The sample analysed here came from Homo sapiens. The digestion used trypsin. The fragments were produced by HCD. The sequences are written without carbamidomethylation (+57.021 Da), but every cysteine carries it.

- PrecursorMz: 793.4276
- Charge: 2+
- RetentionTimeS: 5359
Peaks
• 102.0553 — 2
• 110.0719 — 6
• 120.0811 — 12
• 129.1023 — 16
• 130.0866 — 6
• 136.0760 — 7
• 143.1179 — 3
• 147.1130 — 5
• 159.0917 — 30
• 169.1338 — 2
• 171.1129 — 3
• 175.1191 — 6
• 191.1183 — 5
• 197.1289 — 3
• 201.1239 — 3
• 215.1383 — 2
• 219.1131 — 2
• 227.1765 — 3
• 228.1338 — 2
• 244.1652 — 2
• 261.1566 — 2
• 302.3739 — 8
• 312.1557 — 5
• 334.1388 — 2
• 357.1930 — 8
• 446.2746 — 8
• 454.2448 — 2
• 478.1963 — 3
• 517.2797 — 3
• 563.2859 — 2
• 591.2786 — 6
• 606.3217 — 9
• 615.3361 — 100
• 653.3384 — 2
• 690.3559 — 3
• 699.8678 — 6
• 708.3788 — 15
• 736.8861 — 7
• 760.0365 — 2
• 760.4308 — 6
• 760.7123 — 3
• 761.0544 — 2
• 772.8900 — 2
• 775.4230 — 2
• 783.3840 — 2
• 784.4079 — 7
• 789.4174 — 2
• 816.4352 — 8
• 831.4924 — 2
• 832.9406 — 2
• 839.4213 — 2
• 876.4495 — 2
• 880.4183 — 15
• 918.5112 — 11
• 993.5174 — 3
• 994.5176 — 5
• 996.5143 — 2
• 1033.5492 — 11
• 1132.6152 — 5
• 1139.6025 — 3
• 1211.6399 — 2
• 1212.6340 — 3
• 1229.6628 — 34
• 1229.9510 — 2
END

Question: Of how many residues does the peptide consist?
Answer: Residues: 14.

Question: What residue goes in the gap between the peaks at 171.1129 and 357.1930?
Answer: The distance between the peaks is 186.0801, which fits the residue mass of tryptophan (W), 186.0793.

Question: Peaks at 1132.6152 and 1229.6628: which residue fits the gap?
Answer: The interval measures 97.0476 and matches proline (P), residue mass 97.0528.

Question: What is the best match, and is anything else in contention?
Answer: LGWPVDSAWKGITR
Posterior probability: 0.99

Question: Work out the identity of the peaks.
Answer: 143.1179 -> a2, 159.0917 -> immonium W, 169.1338 -> PV-CO internal, 171.1129 -> b2, 175.1191 -> y1, 197.1289 -> PV internal, 215.1383 -> IT internal, 312.1557 -> PVD internal, 357.1930 -> b3, 446.2746 -> y4, 454.2448 -> b4, 517.2797 -> y9++, 606.3217 -> y11-H2O++, 615.3361 -> y11++, 699.8678 -> y12-NH3++, 708.3788 -> y12++, 736.8861 -> y13++, 831.4924 -> y7, 918.5112 -> y8, 1033.5492 -> y9, 1132.6152 -> y10, 1211.6399 -> y11-H2O, 1212.6340 -> y11-NH3, 1229.6628 -> y11

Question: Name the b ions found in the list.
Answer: b2, b3 and b4.